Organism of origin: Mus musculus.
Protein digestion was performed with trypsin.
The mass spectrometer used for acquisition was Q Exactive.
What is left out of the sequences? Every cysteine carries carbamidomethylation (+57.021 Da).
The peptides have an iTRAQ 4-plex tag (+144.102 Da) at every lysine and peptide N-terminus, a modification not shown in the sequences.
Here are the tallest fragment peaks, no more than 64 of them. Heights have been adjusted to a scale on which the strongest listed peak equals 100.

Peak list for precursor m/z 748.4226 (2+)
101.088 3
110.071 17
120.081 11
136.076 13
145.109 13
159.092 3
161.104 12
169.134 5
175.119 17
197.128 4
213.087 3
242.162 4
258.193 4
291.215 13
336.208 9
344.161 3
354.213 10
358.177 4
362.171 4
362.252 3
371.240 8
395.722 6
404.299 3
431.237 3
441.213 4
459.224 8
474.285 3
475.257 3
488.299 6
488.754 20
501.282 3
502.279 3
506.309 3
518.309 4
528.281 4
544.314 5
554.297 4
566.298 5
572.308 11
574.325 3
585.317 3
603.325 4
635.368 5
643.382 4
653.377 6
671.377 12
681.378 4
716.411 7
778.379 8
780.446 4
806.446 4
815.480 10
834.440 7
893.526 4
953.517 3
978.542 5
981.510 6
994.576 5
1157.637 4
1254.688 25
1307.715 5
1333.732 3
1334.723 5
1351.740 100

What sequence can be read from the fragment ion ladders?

The precursor sits at m/z 748.4226 with charge 2+, so the neutral mass is 1494.831 Da.

y-ion series, C-terminus onward, starting at 19.018 (water plus a proton):
y1 175.119: +156.101 = R
y3 371.240: +196.121 = a gap (could be P + V, in either order)
y4 518.309: +147.069 = F
y5 681.378: +163.069 = Y
y6 780.446: +99.068 = V
y7 893.526: +113.080 = L/I
y8 994.576: +101.050 = T
y9 1157.637: +163.061 = Y
y10 1254.688: +97.051 = P
The last y ion falls 241.15 short of MH+, which corresponds to P with the terminal +144.10

b series from the N-terminal end, starting value H+ (1.007):
b1 242.162: +241.155 = P with the terminal +144.10
b3 502.279: +260.117 = a gap (could be L/I + M(+15.99), or P + Y, in either order)
b4 603.325: +101.046 = T
b5 716.411: +113.086 = L/I
b6 815.480: +99.069 = V
b7 978.542: +163.062 = Y

That gives PPYTLVYF[196.121 Da]R; these steps do not settle the rest. Any L could be I.

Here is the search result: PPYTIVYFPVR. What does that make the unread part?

The gap of 196.121 is PV, calculated 196.121.
Calculated mass 1494.836 Da; observed 1494.831 Da.

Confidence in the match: firm, 99%
Ion assignments:
y(10) 1254.69
y(1) 175.12
whole tag 145.11
imm(Y) 136.08
imm(F) 120.08
y(3)-NH3 354.21
b(6) 815.48
y(3) 371.24
b(5) 716.41
b(7) 978.54
y(8) 994.58
y(5) 681.38
internal-PYT 362.17
y(6) 780.45
y(7) 893.53
b(1) 242.16
y(4) 518.31
y(9) 1157.64
b(4) 603.33
y(4)-NH3 501.28
a(3) 474.29
b(4)-H2O 585.32
internal-PYTIV 574.33
internal-PYTI 475.26
b(3) 502.28
internal-PYT-H2O 344.16